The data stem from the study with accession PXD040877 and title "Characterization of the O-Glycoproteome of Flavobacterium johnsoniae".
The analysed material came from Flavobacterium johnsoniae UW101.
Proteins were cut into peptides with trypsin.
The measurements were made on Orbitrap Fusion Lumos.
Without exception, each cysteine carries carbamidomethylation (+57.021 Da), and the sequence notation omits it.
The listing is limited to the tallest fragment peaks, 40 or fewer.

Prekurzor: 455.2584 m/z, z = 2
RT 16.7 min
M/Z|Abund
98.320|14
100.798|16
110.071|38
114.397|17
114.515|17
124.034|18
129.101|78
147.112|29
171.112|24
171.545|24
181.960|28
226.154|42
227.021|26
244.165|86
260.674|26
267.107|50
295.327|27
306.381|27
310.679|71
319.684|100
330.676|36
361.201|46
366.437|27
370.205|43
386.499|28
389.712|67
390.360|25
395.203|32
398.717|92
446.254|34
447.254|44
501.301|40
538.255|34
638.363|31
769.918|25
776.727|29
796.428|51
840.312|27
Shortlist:
#1 LGTHEKPK - firm, 99%
Molecular formula: C40H68N12O12
Intensity explained: 67%
Protein: Tetratricopeptide TPR_2 repeat protein (Fjoh_2585, A5FGQ1)
Position in protein: 215-222
Measured neutral mass: 908.502 Da
Order not fixed by the main ion series: none
Fragment matches: 147.112: y_1 | 244.165: y_2 | 501.301: y_4 | 638.363: y_5 | 319.684: y_5^2 | 370.205: y_6^2 | 796.428: y_7 | 398.717: y_7^2 | 171.112: b_2 | 538.255: b_5 | 129.101: y_1-H2O | 226.154: y_2-H2O | 310.679: y_5-H2O^2 | 361.201: y_6-H2O^2 | 389.712: y_7-H2O^2 | 446.254: precursor-H2O^2 | 267.107: int. HE | 395.203: int. HEK | 110.071: imm H